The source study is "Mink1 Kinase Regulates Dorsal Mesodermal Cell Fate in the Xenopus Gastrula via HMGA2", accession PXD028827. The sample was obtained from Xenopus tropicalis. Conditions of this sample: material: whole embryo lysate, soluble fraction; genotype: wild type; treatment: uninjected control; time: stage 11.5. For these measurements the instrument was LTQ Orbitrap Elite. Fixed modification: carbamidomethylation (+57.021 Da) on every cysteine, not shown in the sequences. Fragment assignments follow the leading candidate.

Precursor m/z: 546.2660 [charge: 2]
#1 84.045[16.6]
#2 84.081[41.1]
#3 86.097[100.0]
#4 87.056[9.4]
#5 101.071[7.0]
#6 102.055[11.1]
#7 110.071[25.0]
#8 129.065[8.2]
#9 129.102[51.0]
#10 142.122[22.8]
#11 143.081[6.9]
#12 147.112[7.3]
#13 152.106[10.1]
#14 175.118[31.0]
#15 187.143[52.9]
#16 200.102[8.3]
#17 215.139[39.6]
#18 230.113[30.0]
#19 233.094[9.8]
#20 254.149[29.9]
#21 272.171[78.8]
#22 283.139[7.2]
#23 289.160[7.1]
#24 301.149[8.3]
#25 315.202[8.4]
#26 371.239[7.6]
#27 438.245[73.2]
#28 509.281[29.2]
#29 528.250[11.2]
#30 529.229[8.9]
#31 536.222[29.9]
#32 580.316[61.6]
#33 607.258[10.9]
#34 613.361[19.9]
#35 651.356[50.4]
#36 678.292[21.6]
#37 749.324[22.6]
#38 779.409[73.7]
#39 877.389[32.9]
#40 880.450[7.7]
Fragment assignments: imm. L/I at 86.10; y9-H3PO4 at 779.41; y4-H3PO4 at 438.25; y6-H3PO4 at 580.32; a2 at 187.14; y7-H3PO4 at 651.36; b2 at 215.14; y9 at 877.39; y1 at 175.12; int. TGA at 230.11; b3-H2O at 254.15; y4 at 536.22; y5-H3PO4 at 509.28; y7 at 749.32; y6 at 678.29; y5 at 607.26; int. GAA at 200.10; int. TGAA at 301.15; int. GA at 129.07; y10-H3PO4 at 880.45; int. GA-CO at 101.07; int. AA at 143.08
Peptide call: LTGAAAAPS[Phospho]PR (confident, 99%)
Formula: C43H75N14O17P
Mass error: +0.2 ppm
Precursor neutral mass: 1090.517 Da
Stretches of unproven order: L1-T2, G3-A4, P8-P10